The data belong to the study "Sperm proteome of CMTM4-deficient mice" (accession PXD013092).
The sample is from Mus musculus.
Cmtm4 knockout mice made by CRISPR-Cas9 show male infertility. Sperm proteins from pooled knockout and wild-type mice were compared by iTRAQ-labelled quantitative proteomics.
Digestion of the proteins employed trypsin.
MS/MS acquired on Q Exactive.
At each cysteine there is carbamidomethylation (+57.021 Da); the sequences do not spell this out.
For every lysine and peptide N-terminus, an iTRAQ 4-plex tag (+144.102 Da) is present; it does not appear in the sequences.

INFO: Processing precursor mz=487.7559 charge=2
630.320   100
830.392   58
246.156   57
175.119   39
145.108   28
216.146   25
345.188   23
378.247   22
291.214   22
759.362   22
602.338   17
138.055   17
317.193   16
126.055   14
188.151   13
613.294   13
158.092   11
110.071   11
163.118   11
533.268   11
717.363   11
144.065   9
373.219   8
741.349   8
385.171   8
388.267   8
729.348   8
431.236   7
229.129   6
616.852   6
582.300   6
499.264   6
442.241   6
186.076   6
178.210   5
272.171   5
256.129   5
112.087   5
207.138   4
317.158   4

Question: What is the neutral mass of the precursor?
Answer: Result 973.497 Da; calc: (m/z − 1.00728) × 2.

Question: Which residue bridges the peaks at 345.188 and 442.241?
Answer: With a residue mass of 97.053, proline (P) matches the gap of 97.053.

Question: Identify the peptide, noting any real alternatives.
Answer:
- AEPGTEAR (99%)

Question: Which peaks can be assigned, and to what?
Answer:
mz,ion
112.087,immonium R-NH3
145.108,whole tag
158.092,y(1)-NH3
175.119,y(1)
188.151,a(1)
216.146,b(1)
229.129,y(2)-NH3
246.156,y(2)
256.129,internal PGT
317.193,a(2)
345.188,b(2)
385.171,internal EPGT
442.241,b(3)
499.264,b(4)
533.268,y(5)
582.300,b(5)-H2O
613.294,y(6)-NH3
630.320,y(6)
729.348,b(6)
741.349,y(7)-H2O
759.362,y(7)

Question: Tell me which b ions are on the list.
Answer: b1, b2, b3, b4 and b6.

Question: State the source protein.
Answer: Solute carrier family 45 member 3 (Slc45a3, Q8K0H7), residues 307 to 314.